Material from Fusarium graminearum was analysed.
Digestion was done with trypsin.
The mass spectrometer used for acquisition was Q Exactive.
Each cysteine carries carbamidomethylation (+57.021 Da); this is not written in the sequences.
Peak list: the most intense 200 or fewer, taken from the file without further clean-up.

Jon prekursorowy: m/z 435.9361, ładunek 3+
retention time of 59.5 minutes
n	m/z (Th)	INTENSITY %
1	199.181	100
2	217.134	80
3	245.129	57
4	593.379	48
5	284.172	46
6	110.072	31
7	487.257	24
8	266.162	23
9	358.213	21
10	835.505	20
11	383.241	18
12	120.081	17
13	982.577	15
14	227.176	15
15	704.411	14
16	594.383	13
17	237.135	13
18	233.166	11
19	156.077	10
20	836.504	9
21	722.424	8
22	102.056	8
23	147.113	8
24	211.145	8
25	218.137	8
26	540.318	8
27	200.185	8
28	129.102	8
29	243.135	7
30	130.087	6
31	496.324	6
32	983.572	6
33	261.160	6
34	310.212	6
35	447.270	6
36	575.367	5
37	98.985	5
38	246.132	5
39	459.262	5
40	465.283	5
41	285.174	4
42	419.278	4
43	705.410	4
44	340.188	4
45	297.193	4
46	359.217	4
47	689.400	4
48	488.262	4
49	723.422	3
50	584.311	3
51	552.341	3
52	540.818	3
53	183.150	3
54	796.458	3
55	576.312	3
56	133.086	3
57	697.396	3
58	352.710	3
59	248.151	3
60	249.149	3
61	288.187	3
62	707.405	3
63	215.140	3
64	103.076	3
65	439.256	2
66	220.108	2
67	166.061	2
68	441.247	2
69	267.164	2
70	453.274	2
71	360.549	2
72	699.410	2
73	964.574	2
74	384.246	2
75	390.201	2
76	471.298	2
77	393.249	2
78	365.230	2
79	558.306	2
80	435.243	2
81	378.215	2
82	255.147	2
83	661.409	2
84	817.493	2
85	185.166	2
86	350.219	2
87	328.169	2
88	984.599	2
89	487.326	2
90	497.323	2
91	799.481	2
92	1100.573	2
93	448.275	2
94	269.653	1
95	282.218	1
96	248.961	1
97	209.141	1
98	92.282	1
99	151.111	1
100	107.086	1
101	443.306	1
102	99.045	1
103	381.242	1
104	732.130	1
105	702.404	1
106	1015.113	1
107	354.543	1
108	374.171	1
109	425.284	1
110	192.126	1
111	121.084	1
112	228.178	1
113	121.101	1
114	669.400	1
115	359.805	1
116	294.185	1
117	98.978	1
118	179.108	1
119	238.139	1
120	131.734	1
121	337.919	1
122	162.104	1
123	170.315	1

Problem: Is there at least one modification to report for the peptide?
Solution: No, there is none to report.

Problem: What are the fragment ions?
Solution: 102.06 [E immonium], 110.07 [H immonium], 120.08 [F immonium], 121.08 [F immonium iso1], 129.10 [y1-H2O], 130.09 [y1-NH3], 147.11 [y1], 183.15 [int(IP-CO)], 192.13 [y3^2+], 199.18 [a2], 200.19 [a2 iso1], 209.14 [int(VH-CO)], 211.15 [int(IP)], 215.14 [int(LE-CO)], 217.13 [int(PF-CO)], 218.14 [int(PF-CO) iso1], 227.18 [b2], 228.18 [b2 iso1], 233.17 [int(FL-CO)], 237.14 [int(VH)], 238.14 [int(VH) iso1], 243.14 [int(LE)], 245.13 [int(PF)], 246.13 [int(PF) iso1], 261.16 [int(FL)], 266.16 [y2-H2O], 267.16 [y2-H2O iso1], 284.17 [y2], 285.17 [y2 iso1], 297.19 [y5^2+], 310.21 [int(PLV)], 340.19 [int(LEP)], 350.22 [int(LVH)], 352.71 [y6-H2O^2+], 358.21 [int(IPF)], 359.22 [int(IPF) iso1], 360.55 [y9^3+], 365.23 [y3-H2O], 383.24 [y3], 384.25 [y3 iso1], 390.20 [int(FLE)], 439.26 [int(EPLV)], 443.31 [a4], 447.27 [int(PLVH)], 448.28 [int(PLVH) iso1], 453.27 [int(LEPL)], 471.30 [b4], 487.26 [int(PFLE)], 488.26 [int(PFLE) iso1], 496.32 [y4], 497.32 [y4 iso1], 540.32 [y9^2+], 540.82 [y9^2+ iso1], 584.31 [int(PFLEP)], 593.38 [y5], 594.38 [y5 iso1], 697.40 [int(PFLEPL)], 704.41 [y6-H2O], 705.41 [y6-H2O iso1], 722.42 [y6], 723.42 [y6 iso1], 817.49 [y7-H2O], 835.51 [y7], 836.50 [y7 iso1], 982.58 [y8], 983.57 [y8 iso1]

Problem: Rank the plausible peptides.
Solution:
- LIPFLEPLVHK [99%]